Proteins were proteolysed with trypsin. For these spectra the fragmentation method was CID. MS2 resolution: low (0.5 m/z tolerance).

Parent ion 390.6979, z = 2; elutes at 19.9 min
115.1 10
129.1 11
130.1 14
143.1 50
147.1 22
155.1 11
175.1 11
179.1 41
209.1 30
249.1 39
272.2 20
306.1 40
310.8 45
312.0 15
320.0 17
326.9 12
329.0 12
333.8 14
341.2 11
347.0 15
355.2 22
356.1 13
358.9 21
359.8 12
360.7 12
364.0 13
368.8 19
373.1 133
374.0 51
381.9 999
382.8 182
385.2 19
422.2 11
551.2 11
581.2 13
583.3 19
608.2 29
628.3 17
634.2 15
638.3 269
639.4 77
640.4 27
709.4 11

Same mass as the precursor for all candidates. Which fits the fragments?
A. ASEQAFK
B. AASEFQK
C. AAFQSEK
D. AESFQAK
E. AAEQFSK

Option B.

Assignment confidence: very strong, 99%
Marked peaks:
mz,ion
143.1,b2
147.1,y1
310.8,y5-H2O²⁺
355.2,y6²⁺
381.9,precursor-H2O²⁺
638.3,y5
639.4,y5 13C